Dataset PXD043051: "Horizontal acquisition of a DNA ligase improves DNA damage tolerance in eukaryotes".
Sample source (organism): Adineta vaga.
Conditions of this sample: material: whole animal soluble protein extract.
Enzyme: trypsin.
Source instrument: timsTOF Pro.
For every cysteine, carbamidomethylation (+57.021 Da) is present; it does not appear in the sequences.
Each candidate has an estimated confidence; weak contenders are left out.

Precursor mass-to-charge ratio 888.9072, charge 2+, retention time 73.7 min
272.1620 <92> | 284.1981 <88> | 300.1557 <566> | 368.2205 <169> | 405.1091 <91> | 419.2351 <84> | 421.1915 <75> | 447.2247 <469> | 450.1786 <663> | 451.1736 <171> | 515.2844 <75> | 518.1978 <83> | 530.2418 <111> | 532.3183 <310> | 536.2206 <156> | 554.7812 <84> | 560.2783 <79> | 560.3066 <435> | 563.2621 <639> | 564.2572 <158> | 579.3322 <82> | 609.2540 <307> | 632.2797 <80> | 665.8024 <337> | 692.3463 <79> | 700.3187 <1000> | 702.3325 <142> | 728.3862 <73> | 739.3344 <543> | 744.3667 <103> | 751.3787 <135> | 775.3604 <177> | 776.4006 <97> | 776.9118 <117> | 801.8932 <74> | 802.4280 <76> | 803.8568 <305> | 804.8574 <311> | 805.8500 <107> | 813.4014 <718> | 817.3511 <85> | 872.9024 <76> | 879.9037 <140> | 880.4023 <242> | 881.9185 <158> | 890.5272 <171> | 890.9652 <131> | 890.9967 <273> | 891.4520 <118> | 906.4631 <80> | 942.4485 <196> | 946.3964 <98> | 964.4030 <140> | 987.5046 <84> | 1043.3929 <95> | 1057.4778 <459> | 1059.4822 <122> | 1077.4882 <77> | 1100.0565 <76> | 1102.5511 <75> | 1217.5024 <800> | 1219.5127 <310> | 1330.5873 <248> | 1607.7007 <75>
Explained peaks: a3 = 272.16, b3 = 300.16, internal CDE = 405.11, internal FLC = 421.19, b4 = 447.22, y3 = 450.18, internal FLCD = 536.22, b5 = 560.31, y4 = 563.26, y9++ = 609.25, y10++ = 665.80, y5 = 700.32, b6-H2O = 702.33, y11++ = 739.33, y12++ = 803.86, y6 = 813.40, b7-H2O = 817.35, precursor-H2O++ = 879.90, precursor-NH3++ = 880.40, y7 = 942.45, b8-H2O = 946.40, b8 = 964.40, y8 = 1057.48, b9-H2O = 1059.48, b9 = 1077.49, y9 = 1217.50, y10 = 1330.59
Possible sequences: {"GLEFLCDELHICDR": "90%", "GLEFLCDELHLCDR": "10%"}
I/L variants: identical fragment masses.
PTMs: only the fixed ones; Chemical formula: C75H117N21O25S2; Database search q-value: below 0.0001; Order not fixed by the main ion series: G1-L2, C12-R14